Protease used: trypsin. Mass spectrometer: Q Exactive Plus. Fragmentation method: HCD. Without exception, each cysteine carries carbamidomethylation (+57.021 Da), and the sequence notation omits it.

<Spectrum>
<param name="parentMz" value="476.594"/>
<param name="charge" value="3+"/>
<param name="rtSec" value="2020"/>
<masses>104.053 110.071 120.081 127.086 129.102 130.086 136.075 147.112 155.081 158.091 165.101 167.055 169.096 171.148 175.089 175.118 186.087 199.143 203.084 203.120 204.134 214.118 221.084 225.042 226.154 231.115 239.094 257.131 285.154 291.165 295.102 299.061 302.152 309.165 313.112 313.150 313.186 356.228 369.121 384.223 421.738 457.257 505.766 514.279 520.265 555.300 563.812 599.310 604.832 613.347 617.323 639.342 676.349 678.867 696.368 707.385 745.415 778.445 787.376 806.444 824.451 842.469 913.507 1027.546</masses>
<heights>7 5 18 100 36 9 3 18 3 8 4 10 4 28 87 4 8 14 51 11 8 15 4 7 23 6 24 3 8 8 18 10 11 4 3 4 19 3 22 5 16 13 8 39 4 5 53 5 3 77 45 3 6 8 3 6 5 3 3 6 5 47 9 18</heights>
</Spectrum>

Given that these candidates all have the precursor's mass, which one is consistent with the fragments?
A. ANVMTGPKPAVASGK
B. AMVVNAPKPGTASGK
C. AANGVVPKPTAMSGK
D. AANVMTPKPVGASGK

B (AMVVNAPKPGTASGK).

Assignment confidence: confident, 99%
Peak annotations: 147.112 -> y1 +K | 204.134 -> y2 +G | 291.165 -> y3 +S | 520.265 -> y6 +GTA | 617.323 -> y7 +P | 309.165 -> y7^2 | 745.415 -> y8 +K | 842.469 -> y9 +P | 421.738 -> y9^2 | 913.507 -> y10 +A | 457.257 -> y10^2 | 1027.546 -> y11 +N | 514.279 -> y11^2 | 563.812 -> y12^2 +V | 613.347 -> y13^2 +V | 678.867 -> y14^2 +M | 203.084 -> b2 +AM | 302.152 -> b3 +V | 129.102 -> y1-H2O | 130.086 -> y1-NH3 | 599.310 -> y7-H2O | 505.766 -> y11-NH3^2 | 555.300 -> y12-NH3^2 | 604.832 -> y13-NH3^2 | 175.089 -> a2 | 127.086 -> internal PG-CO | 155.081 -> internal PG | 158.091 -> internal NA-CO | 169.096 -> internal AP | 171.148 -> internal VV-CO | 186.087 -> internal NA | 199.143 -> internal VV | 203.120 -> internal MV-CO | 214.118 -> internal VN | 226.154 -> internal PK | 231.115 -> internal MV | 285.154 -> internal VNA | 313.186 -> internal VVN | 384.223 -> internal VVNA | 104.053 -> immonium M